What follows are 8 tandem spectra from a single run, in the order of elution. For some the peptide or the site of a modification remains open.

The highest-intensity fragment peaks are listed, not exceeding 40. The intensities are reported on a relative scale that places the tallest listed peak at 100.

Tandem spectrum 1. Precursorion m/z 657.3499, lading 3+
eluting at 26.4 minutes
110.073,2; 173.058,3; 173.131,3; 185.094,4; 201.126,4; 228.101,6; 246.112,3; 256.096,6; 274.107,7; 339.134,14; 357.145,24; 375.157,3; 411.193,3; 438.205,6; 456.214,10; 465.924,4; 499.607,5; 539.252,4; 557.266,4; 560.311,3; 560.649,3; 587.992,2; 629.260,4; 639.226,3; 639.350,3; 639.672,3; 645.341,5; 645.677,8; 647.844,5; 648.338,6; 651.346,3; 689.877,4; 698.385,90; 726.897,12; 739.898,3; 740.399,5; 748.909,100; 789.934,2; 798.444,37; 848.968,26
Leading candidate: DGTTVTPNNTASRPSKPAR, fairly high
From protein: Translation initiation factor IF-2 (infB, A0A9Q3SXT9)
Taxon: Leuconostoc gasicomitatum
Assignments:
173.058  b2
173.131  int TV-CO
185.094  int PS
201.126  int TV
246.112  a3
256.096  b3-H2O
274.107  b3
357.145  b4-H2O
375.157  b4
456.214  b5-H2O
557.266  b6-H2O
651.346  p-H2O+++
689.877  y13-NH3++
698.385  y13++
739.898  y14-H2O++
740.399  y14-NH3++
748.909  y14++
789.934  y15-NH3++
798.444  y15++
848.968  y16++

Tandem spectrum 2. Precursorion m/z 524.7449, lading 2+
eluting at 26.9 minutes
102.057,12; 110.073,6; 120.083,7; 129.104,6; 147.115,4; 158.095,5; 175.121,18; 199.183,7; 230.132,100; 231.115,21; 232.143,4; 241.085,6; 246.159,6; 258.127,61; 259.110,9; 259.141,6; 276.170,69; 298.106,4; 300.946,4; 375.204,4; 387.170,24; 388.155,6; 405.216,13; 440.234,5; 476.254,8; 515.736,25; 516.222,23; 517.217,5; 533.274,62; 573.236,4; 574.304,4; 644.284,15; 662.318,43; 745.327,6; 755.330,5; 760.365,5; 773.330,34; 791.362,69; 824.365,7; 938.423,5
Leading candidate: none found

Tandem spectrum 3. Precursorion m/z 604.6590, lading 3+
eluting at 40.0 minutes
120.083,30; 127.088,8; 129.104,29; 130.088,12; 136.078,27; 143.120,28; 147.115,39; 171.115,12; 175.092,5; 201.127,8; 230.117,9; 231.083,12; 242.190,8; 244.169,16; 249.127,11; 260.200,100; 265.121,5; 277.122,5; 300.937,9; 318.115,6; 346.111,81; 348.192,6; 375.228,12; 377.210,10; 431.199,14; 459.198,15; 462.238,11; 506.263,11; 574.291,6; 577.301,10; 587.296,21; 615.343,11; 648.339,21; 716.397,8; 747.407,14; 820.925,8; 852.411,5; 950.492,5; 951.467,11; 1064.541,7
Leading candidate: AVEETGHNILVAASAGSGK via the M+1 peak, fairly high
Assignments:
129.104  y1-H2O
130.088  y1-NH3
143.120  a2
147.115  y1
171.115  b2
230.117  int AAS
348.192  y4
506.263  y6
577.301  y7
648.339  y8
747.407  y9
820.925  y17++
951.467  b9
1064.541  b10

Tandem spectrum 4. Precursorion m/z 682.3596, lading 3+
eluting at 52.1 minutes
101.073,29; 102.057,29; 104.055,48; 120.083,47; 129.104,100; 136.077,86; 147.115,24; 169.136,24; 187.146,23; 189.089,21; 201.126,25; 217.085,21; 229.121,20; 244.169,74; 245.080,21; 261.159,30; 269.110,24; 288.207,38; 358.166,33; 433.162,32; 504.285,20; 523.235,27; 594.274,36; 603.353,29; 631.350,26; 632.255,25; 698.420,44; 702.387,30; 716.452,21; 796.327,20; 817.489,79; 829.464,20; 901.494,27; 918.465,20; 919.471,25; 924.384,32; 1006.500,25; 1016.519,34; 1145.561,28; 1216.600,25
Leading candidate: LKDLEVMAEDGT[Dehydrated]FEQLPK, very low / LKDLEVMAEDGTFE[Dehydrated]QLPK, very low
Positional isomers that this scan does not fully resolve.
Assignments (first sequence):
101.073  imm. Q
102.057  imm. E
104.055  imm. M
120.083  imm. F
129.104  y1-H2O
147.115  y1
244.169  y2
358.166  int DLE
698.420  b6
829.464  b7
901.494  y8
1016.519  y9
1145.561  y10
1216.600  y11

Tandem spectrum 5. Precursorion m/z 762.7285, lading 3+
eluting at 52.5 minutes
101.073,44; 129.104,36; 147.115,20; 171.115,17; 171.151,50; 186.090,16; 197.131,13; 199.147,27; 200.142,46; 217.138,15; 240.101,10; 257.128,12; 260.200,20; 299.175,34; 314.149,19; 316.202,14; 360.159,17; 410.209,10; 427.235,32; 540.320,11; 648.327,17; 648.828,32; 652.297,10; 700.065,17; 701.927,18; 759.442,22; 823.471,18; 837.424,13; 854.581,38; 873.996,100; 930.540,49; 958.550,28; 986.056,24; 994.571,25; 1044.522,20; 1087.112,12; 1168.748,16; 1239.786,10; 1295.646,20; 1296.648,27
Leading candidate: unidentified

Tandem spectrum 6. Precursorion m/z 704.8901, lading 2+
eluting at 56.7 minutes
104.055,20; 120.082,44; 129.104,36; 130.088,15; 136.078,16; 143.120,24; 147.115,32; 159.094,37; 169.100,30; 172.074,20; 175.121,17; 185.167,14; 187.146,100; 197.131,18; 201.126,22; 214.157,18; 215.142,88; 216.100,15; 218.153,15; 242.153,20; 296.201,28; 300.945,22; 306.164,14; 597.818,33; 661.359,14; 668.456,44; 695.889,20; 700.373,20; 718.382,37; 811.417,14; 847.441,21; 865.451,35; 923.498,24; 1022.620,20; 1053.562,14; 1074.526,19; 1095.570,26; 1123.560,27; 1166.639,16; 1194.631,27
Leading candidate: TLVT[Dehydrated]FFGGTGDLAK, very low
Assignments:
120.082  imm. F
129.104  y1-H2O
130.088  y1-NH3
147.115  y1
187.146  a2
197.131  b2-H2O
201.126  y2-NH3
215.142  b2
216.100  int GGT
218.153  y2
296.201  b3-H2O
597.818  y12++
661.359  y7
700.373  y8-H2O
718.382  y8
847.441  y9-H2O
865.451  y9
1095.570  y11
1194.631  y12

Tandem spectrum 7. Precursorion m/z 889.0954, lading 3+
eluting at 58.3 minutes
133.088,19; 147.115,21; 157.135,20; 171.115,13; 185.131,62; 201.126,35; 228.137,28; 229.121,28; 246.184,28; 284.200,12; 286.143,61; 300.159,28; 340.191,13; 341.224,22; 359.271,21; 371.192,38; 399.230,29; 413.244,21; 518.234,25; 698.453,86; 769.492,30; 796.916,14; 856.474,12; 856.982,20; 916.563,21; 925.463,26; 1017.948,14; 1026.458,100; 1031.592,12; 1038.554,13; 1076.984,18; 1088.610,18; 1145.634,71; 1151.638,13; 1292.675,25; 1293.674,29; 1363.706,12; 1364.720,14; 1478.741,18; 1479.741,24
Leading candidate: DIGLLTPPDFSFSDTEENHSTKDV via the M+1 peak, low
Assignments:
201.126  a2
229.121  b2
284.200  int IGL
286.143  b3
399.230  b4
1017.948  y18-NH3++
1026.458  y18++
1076.984  y19++

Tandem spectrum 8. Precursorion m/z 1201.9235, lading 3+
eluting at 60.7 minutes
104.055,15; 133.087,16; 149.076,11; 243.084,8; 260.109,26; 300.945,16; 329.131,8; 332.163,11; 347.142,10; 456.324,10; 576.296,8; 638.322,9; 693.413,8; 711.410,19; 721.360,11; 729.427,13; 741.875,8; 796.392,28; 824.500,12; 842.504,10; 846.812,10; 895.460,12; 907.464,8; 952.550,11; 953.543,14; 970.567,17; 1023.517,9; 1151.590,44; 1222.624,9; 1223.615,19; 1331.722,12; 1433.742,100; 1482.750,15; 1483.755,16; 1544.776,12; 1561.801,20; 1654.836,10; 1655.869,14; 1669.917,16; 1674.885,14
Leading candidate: MQSVDYQIGLYHGAVGIDGDPYAPFSVSDMLQK via the M+2 peak, low
Assignments:
104.055  imm. M
243.084  b2-NH3
260.109  b2
329.131  b3-H2O
332.163  int PYA
347.142  b3
576.296  y10++
721.360  y6
741.875  y13++
907.464  y8
1151.590  y10
1222.624  y11
1482.750  y13
1483.755  y13 iso1

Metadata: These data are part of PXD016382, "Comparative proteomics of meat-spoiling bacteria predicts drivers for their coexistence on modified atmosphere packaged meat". Sample conditions: material: bacterial cells; medium: meat simulation medium; time: exponential growth phase. Protease for the digest: trypsin. MS/MS on Q Exactive HF-X, fragmentation by HCD.